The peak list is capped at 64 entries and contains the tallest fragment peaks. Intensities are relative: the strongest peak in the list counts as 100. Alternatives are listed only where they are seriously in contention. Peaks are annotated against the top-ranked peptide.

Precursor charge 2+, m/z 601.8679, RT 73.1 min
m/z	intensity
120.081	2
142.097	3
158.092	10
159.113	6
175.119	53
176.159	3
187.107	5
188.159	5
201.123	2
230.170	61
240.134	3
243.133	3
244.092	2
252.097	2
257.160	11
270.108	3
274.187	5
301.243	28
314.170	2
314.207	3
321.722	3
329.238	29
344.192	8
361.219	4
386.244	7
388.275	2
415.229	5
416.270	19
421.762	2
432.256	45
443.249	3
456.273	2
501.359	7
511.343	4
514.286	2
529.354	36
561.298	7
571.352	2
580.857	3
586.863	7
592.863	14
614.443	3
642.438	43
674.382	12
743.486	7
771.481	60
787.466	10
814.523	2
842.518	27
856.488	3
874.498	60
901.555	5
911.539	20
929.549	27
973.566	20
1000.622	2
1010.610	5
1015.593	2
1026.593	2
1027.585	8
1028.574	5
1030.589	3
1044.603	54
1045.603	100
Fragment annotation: 230.170 (tag ion), 874.498 (y8), 771.481 (b5), 175.119 (y1), 432.256 (y4), 642.438 (b4), 529.354 (b3), 329.238 (b1), 301.243 (a1), 842.518 (b6), 929.549 (b7), 911.539 (b7-H2O), 416.270 (b2), 592.863 (precursor-H2O^2), 674.382 (y6), 257.160 (y2-NH3), 787.466 (y7), 158.092 (y1-NH3), 344.192 (y3-NH3), 501.359 (a3), 561.298 (y5), 743.486 (a5), 159.113 (int(SV-CO)), 1010.610 (b8-H2O), 187.107 (int(SV)), 274.187 (y2), 415.229 (y4-NH3), 901.555 (a7), 361.219 (y3), 511.343 (b3-H2O), 614.443 (a4), 243.133 (int(LE)), 443.249 (int(SLLE)), 856.488 (y8-H2O), 314.207 (int(SLL)), 201.123 (int(SL)), 388.275 (a2), 814.523 (a6), 314.170 (int(LEA))
Assignment: (tmt)-VSLLEASVR, probability 99%
Chemical formula: C50[13C]4H96N13[15N]O16
Monoisotopic mass: 1201.7233 Da
Share of listed intensity explained: 73%
Bond coverage: 8 of 8
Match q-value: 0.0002

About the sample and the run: Organism: Drosophila melanogaster. Sample conditions: run type: fraction series; strain: w1118; material: thorax (skeletal muscle), male; mixed conditions: age 1 week and 8 weeks; fraction: 2. Digestion was done with trypsin. Instrument and fragmentation method: Orbitrap Fusion, HCD.